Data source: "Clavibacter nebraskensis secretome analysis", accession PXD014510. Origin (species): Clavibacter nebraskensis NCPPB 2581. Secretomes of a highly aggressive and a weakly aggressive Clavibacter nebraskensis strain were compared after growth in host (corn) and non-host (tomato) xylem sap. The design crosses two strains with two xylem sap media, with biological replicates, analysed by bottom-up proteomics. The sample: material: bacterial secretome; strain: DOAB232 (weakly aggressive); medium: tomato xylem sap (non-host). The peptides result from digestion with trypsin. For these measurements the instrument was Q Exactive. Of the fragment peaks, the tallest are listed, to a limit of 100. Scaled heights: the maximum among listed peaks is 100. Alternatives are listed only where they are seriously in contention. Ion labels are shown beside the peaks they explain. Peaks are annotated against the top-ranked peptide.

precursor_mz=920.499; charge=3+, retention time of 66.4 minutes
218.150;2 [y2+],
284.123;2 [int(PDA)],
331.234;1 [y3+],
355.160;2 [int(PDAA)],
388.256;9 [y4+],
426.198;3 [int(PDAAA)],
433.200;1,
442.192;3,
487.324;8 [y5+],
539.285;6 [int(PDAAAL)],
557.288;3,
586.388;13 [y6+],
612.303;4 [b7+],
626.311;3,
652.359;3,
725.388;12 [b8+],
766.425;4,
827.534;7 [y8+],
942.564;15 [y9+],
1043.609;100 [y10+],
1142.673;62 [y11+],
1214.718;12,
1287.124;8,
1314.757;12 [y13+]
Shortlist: {"VSPDAAALLNSTFGTTAVTDQLVVGIAK": 0.90}
Modifications: none | Elemental formula: C122H203N31O41 | Share of listed intensity explained: 87% | Species: Clavibacter nebraskensis | Residues the ladder does not order: V1-A7, L9-T15, T16-A17, Q21-L22, A27-K28